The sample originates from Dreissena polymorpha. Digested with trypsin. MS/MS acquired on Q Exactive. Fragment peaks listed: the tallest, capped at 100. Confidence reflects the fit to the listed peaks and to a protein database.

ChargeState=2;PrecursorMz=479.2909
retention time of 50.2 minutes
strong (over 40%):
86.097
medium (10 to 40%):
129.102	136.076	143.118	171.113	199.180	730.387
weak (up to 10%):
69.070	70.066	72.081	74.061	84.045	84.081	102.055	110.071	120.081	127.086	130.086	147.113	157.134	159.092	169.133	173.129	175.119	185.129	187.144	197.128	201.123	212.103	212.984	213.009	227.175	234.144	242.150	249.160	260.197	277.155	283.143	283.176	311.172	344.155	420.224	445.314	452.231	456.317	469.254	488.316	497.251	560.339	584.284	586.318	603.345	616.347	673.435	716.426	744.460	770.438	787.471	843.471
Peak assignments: 84.081 (K-NH3 immonium); 86.097 (L/I immonium); 129.102 (y1-H2O); 130.086 (y1-NH3); 143.118 (a2); 147.113 (y1); 157.134 (internal LA-CO); 171.113 (b2); 185.129 (internal LA); 242.150 (b3); 260.197 (y2); 344.155 (internal DGK[Carbamyl]); 488.316 (y4); 586.318 (y5-NH3); 603.345 (y5); 716.426 (y6); 770.438 (y7-NH3); 787.471 (y7)
Sequence: GLALDGK[Carbamyl]LK
Certainty: fairly high
Modified residues: carbamylation on K7; Chemical formula: C42H76N12O13; Error: +1.8 ppm; Share of listed intensity explained: 53%; Backbone bonds with an ion: 6 of 8; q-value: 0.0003; Taxon: Dreissena polymorpha; Measured neutral mass: 956.567 Da